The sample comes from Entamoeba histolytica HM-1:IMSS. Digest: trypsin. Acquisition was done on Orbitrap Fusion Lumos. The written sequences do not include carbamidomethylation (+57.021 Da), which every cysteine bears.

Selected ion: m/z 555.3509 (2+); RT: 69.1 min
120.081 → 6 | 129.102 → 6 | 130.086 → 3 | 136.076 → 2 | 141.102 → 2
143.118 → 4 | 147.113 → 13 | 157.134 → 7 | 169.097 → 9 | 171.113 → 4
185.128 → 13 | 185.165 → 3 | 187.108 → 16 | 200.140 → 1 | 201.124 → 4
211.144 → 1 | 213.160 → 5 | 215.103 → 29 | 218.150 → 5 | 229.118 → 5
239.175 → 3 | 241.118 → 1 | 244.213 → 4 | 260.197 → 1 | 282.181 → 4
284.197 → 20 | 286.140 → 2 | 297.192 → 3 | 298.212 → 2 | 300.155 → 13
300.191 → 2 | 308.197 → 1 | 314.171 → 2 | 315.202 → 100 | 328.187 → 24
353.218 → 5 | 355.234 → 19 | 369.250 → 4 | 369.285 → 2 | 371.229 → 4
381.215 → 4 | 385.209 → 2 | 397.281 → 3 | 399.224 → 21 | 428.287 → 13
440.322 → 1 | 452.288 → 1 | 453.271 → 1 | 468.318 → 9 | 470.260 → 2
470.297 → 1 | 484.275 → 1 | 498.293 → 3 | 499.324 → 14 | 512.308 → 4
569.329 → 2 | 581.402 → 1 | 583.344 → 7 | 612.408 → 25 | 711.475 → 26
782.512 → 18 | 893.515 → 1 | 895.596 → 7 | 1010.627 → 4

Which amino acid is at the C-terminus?
K (lysine).

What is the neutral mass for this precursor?
The m/z less the proton mass (1.00728), all multiplied by 2, is 1108.687 Da.

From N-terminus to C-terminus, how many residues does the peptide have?
11 residues long.

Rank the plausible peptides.
VDLAVIAIPAK (99%)

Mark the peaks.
{"129.102": "y1-H2O", "130.086": "y1-NH3", "141.102": "internal PA-CO", "143.118": "internal AV-CO", "147.113": "y1", "157.134": "internal LA-CO", "169.097": "internal PA", "171.113": "internal AV", "185.128": "internal LA", "185.165": "internal VI-CO", "187.108": "a2", "200.140": "y2-H2O", "201.124": "y2-NH3", "211.144": "internal IP", "213.160": "internal VI", "215.103": "b2", "218.150": "y2", "229.118": "internal DL", "282.181": "internal AIP", "284.197": "internal LAV", "297.192": "y3-H2O", "298.212": "internal IAI", "300.155": "internal DLA", "300.191": "a3", "315.202": "y3", "328.187": "b3", "353.218": "internal AIPA", "355.234": "internal AVIA", "371.229": "a4", "381.215": "b4-H2O", "397.281": "internal LAVI", "399.224": "b4", "428.287": "y4", "470.297": "a5", "498.293": "b5", "499.324": "y5", "612.408": "y6", "711.475": "y7", "782.512": "y8", "895.596": "y9", "1010.627": "y10"}

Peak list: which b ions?
b2, b3, b4 and b5.

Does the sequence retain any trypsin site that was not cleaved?
None present.

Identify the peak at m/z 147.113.
That peak, m/z 147.113, is y1: the last residue (K), charge 1+.

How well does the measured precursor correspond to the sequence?
Calculated m/z 555.3501 implies an error of +1.5 ppm.